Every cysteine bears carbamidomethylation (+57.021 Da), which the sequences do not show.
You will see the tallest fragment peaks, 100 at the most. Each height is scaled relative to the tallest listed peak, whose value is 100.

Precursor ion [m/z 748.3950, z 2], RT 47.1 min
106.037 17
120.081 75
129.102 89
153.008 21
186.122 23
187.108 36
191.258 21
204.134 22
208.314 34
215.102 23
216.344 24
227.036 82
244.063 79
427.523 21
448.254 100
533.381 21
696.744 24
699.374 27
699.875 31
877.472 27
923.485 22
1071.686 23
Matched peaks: imm(F) 120.081 | y1-H2O 129.102 | y2-H2O 186.122 | a2 187.108 | y2 204.134 | b2 215.102 | y4 448.254 | y9 877.472
Possible identities:
  DVFEKATVSAPFGK	very likely, 90%
Modified residues: none
Calculated monoisotopic mass: 1494.7718 Da
Mass error: +2.4 ppm
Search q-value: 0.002
Neutral mass: 1494.775 Da

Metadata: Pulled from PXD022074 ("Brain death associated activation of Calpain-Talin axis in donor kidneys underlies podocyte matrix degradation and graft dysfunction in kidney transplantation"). In terms of species, the sample is from Homo sapiens. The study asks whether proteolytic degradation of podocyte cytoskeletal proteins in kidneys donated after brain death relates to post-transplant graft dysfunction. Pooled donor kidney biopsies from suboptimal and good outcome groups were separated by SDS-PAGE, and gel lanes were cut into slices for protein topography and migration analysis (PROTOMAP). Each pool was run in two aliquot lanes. Digestion enzyme: trypsin. Run on Q Exactive HF.